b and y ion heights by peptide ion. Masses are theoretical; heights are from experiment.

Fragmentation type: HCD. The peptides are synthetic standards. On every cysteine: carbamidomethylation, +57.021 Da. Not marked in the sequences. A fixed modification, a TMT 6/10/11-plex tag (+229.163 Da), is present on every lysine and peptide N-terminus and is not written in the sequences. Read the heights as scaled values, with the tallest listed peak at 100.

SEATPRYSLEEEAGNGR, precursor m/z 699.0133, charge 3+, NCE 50
175.119(61) = y1
232.140(21) = y2
317.202(31) = b1
346.183(14) = y3
403.205(16) = y4
436.245(8) = b6(2+)
446.245(100) = b2
474.242(47) = y5
517.282(89) = b3
517.777(2) = b7(2+)
561.293(9) = b8(2+)
603.284(20) = y6
617.835(6) = b9(2+)
618.330(80) = b4
682.356(16) = b10(2+)
739.355(2) = y13(2+)
746.878(7) = b11(2+)
861.370(14) = y8
875.428(6) = b14(2+)
932.450(2) = b15(2+)
974.454(10) = y9
1061.486(17) = y10
1224.549(10) = y11

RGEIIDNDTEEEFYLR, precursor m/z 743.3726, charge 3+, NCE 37
175.119(38) = y1
193.639(3) = b1(2+)
222.150(2) = b2(2+)
286.671(54) = b3(2+)
288.203(10) = y2
343.213(18) = b4(2+)
399.755(15) = b5(2+)
443.293(2) = b2
451.266(13) = y3
457.269(100) = b6(2+)
514.290(15) = b7(2+)
571.804(69) = b8(2+)
598.335(29) = y4
622.328(7) = b9(2+)
685.419(17) = b4
686.849(14) = b10(2+)
727.377(25) = y5
751.370(12) = b11(2+)
798.503(6) = b5
815.892(19) = b12(2+)
856.420(32) = y6
889.426(5) = b13(2+)
913.530(15) = b6
985.463(25) = y7
1086.510(26) = y8
1142.600(7) = b8
1201.537(8) = y9
1315.580(13) = y10
1372.691(1) = b10
1430.607(7) = y11
1543.691(1) = y12
1630.776(1) = b12

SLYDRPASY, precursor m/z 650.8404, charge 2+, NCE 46
182.081(37) = y1
269.113(29) = y2
317.202(90) = b1
340.150(4) = y3
430.286(100) = b2
432.742(11) = b5(2+)
437.203(21) = y4
516.787(3) = b7(2+)
560.303(7) = b8(2+)
593.350(44) = b3
708.377(82) = b4
871.394(6) = y7
984.479(6) = y8

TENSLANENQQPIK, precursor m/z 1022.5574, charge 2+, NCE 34
331.218(10) = b1
376.276(60) = y1
460.260(13) = b2
489.360(4) = y2
574.303(12) = b3
586.413(100) = y3
661.335(20) = b4
714.471(12) = y4
774.419(23) = b5
842.530(4) = y5
845.457(21) = b6
956.573(11) = y6
959.500(11) = b7
1085.615(6) = y7
1088.542(16) = b8
1199.658(10) = y8
1202.585(13) = b9
1270.695(12) = y9
1330.644(14) = b10
1383.779(4) = y10
1458.702(26) = b11
1470.811(3) = y11
1668.839(4) = b13

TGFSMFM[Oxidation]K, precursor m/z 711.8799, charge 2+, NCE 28
331.218(78) = b1
376.276(90) = y1
388.239(60) = b2
523.311(15) = y2
535.308(83) = b3
622.340(93) = b4
670.380(20) = y3
753.380(100) = b5
801.420(7) = y4
888.452(16) = y5
900.449(82) = b6
1035.521(5) = y6
1047.484(14) = b7
1092.542(20) = y7

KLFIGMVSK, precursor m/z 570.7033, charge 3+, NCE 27
281.692(4) = y3(2+)
294.218(4) = b1(2+)
347.212(3) = y4(2+)
350.760(13) = b2(2+)
376.276(33) = y1
424.294(68) = b3(2+)
463.308(51) = y2
480.836(100) = b4(2+)
509.347(37) = b5(2+)
562.376(33) = y3
574.867(70) = b6(2+)
587.428(4) = b1
624.401(69) = b7(2+)
667.917(13) = b8(2+)
693.417(10) = y4
750.438(53) = y5
863.522(14) = y6
960.665(4) = b4

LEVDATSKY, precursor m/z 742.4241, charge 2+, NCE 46
343.254(55) = b1
472.297(93) = b2
539.339(15) = y2
571.365(15) = b3
626.371(20) = y3
686.392(100) = b4
727.419(9) = y4
757.429(19) = b5
798.456(19) = y5
858.477(8) = b6
913.483(7) = y6
945.509(5) = b7
1012.551(4) = y7
1141.594(4) = y8

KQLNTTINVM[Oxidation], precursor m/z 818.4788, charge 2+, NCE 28
166.053(11) = y1
265.122(11) = y2
379.165(9) = y3
492.249(2) = y4
522.334(5) = b5(2+)
572.858(26) = b6(2+)
587.428(2) = b1
629.400(33) = b7(2+)
686.422(100) = b8(2+)
715.487(1) = b2
735.956(71) = b9(2+)
828.571(2) = b3
942.614(3) = b4
1043.661(3) = b5
1144.709(6) = b6
1257.793(7) = b7
1371.836(5) = b8

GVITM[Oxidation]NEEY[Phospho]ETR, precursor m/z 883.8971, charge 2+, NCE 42
175.119(50) = y1
276.167(66) = y2
287.192(71) = b1
386.260(100) = b2
405.209(7) = y3
499.344(56) = b3
600.392(35) = b4
648.239(19) = y4
747.427(3) = b5
777.281(9) = y5
861.470(1) = b6
906.324(3) = y6
1020.367(9) = y7